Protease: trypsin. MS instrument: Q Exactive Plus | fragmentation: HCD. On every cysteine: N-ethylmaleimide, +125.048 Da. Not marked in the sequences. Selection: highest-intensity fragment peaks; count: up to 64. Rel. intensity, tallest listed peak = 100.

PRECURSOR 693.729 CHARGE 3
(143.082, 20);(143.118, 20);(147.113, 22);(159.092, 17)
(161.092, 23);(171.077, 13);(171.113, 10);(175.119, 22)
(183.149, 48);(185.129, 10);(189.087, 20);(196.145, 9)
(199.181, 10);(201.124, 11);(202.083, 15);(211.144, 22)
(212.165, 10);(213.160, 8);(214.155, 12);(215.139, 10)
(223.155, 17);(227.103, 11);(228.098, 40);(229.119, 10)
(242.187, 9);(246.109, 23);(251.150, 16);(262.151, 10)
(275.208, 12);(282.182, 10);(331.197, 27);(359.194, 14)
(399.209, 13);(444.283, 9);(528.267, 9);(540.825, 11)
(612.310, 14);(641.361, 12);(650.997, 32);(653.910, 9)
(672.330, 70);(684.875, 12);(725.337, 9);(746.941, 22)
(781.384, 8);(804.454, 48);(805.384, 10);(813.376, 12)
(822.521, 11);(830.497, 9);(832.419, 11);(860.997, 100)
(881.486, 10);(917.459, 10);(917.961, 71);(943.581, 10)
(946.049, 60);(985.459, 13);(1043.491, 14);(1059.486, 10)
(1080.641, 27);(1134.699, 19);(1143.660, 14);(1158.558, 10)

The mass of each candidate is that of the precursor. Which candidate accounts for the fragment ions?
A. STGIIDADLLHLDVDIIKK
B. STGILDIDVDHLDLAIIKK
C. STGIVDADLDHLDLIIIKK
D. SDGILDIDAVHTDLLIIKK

Final answer: A, STGIIDADLLHLDVDIIKK. In terms of matched b and y ions, the counts are 14 for A, 9 for B, 7 for C and 2 for D.

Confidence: very strong
Explained peaks: 861.00 y15^2+; 946.05 y17^2+; 804.45 y14^2+; 228.10 b3-18; 331.20 a4; 1080.64 y9; 161.09 a2; 246.11 b3; 746.94 y13^2+; 147.11 y1; 189.09 b2; 359.19 b4; 171.08 b2-18; 275.21 y2; 540.83 y9^2+; 943.58 y8; 830.50 y7; 653.91 y11^2+